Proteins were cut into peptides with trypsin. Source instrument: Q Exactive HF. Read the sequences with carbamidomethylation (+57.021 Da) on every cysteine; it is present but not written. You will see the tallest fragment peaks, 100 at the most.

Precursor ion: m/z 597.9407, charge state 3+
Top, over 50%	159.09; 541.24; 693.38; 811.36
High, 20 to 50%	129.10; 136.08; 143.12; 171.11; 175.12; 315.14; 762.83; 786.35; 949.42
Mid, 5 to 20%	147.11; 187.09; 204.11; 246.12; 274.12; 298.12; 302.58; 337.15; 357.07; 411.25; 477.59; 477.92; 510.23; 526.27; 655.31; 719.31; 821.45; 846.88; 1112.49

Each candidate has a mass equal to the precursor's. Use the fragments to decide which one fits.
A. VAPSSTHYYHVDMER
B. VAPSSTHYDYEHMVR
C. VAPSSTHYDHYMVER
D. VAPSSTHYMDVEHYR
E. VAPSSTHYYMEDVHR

Answer: E
b and y ions with a match: 9 for A, 8 for B, 8 for C, 8 for D and 12 for E.

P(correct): 99%
Peaks accounted for:
136.08,Y immonium
143.12,a2
171.11,b2
175.12,y1
411.25,y3
526.27,y4
541.24,y13(3+)
655.31,y5
719.31,y11(2+)
762.83,y12(2+)
786.35,y6
811.36,y13(2+)
846.88,y14(2+)
949.42,y7
1112.49,y8